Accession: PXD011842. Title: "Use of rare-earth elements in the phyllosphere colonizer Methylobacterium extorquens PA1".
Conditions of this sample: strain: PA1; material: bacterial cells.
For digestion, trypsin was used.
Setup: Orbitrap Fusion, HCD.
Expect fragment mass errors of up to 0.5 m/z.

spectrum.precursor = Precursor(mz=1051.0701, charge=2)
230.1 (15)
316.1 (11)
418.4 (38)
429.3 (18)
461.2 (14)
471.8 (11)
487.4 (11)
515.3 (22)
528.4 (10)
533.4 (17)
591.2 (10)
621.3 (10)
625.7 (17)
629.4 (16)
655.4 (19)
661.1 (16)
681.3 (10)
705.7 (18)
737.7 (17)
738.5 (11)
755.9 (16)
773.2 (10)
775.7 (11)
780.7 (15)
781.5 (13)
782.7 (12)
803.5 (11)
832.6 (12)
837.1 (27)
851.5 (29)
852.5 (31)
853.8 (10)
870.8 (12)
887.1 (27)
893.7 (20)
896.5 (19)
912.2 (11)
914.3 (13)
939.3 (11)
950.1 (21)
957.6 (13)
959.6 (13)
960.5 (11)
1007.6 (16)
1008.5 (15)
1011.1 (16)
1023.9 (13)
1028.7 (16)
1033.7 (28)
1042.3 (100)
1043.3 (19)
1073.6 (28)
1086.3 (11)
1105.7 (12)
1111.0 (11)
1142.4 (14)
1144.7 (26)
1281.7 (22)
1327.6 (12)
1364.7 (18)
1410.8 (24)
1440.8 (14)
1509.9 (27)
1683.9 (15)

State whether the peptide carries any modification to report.
No, none to report.

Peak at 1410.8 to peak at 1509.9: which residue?
The gap comes to 99.1. The residue that fits is valine (V), residue mass 99.1.

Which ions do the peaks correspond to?
parent-H2O(2+) = 1042.3, y4 = 418.4, y10 = 1073.6, y14 = 1509.9, y15(2+) = 837.1, y11 = 1144.7, y13 = 1410.8, y5-H2O = 515.3, y12 = 1281.7, y17(2+) = 950.1, y16(2+) = 893.7, b4 = 429.3, y5 = 533.4, b9 = 1028.7, b15 = 1683.9, b13 = 1440.8, y9 = 959.6, b8 = 957.6, b12 = 1327.6, b3 = 316.1

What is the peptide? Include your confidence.
TTLLYVEHANGQIKDGTLK, 0.99

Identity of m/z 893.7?
The annotation at m/z 893.7 is y16(2+), which stands for the last 16 residues (LYVEHANGQIKDGTLK), charge 2+.

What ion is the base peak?
m/z 1042.3 corresponds to parent-H2O(2+), i.e. the whole peptide after loss of water.